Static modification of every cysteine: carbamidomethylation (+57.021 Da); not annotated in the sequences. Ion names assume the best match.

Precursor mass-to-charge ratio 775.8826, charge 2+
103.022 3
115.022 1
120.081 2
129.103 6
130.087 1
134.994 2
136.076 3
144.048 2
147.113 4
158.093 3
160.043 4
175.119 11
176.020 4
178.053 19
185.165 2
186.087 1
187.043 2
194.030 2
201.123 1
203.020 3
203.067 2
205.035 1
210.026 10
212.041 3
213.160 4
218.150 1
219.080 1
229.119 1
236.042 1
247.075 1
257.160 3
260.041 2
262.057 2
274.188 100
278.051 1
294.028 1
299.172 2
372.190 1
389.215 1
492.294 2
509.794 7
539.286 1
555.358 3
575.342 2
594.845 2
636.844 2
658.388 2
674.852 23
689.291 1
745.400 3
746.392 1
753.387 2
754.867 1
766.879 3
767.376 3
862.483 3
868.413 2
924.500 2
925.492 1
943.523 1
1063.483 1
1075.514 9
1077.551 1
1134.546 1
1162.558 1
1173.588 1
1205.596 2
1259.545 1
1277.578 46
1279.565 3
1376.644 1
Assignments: y2 274.188 | b13 1277.578 | y13(2+) 674.852 | y1 175.119 | y9(2+) 509.794 | int. LV 213.160 | precursor-17(2+) 767.376 | precursor-18(2+) 766.879 | y1-17 158.093 | y8 862.483 | y2-17 257.160 | b2 203.067 | y6 658.388 | Imm-F 120.081 | int. LV-28 185.165 | b12 1162.558 | b14 1376.644 | b7 689.291 | b11 1063.483 | y3-17 372.190 | y3 389.215
What it could be:
#1 SDASGDRGFGLVDVR (0.99)
Modified residues: none; Elemental formula: C64H103N21O24; Calculated monoisotopic mass: 1549.7485 Da; Error: +1.4 ppm; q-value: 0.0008; From protein: Disks large homolog 5 (DLG5, Q8TDM6); Position in protein: 897-911; Stretches of unproven order: S1-D2, A3-D6, G8-F9, G10-L11

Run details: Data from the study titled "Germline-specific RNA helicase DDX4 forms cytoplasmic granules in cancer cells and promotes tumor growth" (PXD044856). Organism: Homo sapiens. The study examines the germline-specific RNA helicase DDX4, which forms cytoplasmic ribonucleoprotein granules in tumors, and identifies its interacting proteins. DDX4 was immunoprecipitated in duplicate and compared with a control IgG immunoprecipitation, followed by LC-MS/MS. The sample: treatment: anti-DDX4 immunoprecipitation; extract: immunoprecipitate. The enzyme used for digestion was trypsin. Peptides were fragmented with HCD and the spectra were recorded on LTQ Orbitrap Elite.